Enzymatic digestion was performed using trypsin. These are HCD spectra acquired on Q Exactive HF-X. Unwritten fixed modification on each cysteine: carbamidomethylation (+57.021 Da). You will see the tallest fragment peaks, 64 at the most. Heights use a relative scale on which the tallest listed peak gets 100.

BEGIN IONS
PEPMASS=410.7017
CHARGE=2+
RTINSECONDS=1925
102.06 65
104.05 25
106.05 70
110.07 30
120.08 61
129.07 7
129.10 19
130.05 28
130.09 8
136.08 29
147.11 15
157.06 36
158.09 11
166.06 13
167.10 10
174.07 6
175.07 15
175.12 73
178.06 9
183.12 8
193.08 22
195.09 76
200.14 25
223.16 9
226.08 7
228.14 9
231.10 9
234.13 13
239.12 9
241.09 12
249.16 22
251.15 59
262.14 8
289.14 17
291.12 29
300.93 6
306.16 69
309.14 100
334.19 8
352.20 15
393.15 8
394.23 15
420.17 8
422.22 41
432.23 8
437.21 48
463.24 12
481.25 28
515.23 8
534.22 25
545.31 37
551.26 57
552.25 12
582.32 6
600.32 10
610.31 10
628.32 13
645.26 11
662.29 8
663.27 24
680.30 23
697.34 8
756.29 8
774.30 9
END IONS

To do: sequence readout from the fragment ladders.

The precursor, m/z 410.7017 with charge state 2+, has neutral mass 819.389 Da.

From the N-terminus, the b series, with one proton (1.007) as its origin:
b2 251.15: +250.14 = maybe H + L/I; order not shown
b3 352.20: +101.05 = T
b4 481.25: +129.05 = E
b5 628.32: +147.07 = F
Interval from the last b ion to the full peptide (MH+ less H2O): 174.07 = tentatively S + S

These steps get as far as [250.14]TEF[174.07], leaving the gaps open.

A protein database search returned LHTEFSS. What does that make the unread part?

250.14 Da is LH, whose residues add up to 250.143.
174.07 Da is SS, whose residues add up to 174.064.
Whole peptide: calculated 819.376 Da, measured 819.389.

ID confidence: confident, 99%
What each peak is: y1 (106.05); E immonium (102.06); F immonium (120.08); b2 (251.15); H immonium (110.07); b4 (481.25); y2 (193.08); b3 (352.20); y2-H2O (175.07); b5 (628.32); b4-H2O (463.24); b5-H2O (610.31); a5 (600.32); a2 (223.16); b3-H2O (334.19); internal HTEF (515.23); b6-H2O (697.34)